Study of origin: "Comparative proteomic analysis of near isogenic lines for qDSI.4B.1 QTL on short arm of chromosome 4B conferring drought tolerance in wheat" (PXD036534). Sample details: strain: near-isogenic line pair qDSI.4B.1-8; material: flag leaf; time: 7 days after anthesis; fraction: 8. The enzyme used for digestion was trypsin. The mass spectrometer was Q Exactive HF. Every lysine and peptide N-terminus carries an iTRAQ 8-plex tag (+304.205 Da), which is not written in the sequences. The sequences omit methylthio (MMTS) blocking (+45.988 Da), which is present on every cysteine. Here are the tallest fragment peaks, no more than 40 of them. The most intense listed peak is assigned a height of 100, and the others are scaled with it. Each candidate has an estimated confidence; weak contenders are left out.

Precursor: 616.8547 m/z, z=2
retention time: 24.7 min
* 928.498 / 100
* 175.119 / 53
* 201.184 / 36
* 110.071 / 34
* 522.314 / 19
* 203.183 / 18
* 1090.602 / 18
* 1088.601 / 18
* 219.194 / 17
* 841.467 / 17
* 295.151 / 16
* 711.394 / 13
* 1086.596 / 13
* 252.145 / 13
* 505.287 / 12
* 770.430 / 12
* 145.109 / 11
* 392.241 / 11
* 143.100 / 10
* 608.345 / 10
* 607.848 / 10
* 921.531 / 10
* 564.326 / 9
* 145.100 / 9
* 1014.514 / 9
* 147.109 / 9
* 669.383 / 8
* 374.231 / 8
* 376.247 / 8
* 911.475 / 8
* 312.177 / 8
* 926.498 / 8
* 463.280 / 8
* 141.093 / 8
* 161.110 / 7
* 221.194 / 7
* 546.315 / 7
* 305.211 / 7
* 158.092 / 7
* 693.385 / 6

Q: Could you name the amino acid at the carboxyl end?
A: The residue is arginine (R).

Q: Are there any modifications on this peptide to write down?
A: No modification to report.

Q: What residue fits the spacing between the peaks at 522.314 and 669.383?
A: The gap comes to 147.069. The residue that fits is phenylalanine (F), residue mass 147.068.

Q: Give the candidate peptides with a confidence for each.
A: SATFPIHR (99%)

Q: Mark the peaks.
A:
110.071 → imm(H)
158.092 → y1-NH3
175.119 → y1
295.151 → y2-NH3
305.211 → intact tag
312.177 → y2
392.241 → b1
463.280 → b2
505.287 → y4-NH3
522.314 → y4
546.315 → b3-H2O
564.326 → b3
607.848 → precursor-H2O^2+
608.345 → precursor-NH3^2+
669.383 → y5
693.385 → b4-H2O
711.394 → b4
770.430 → y6
841.467 → y7
921.531 → b6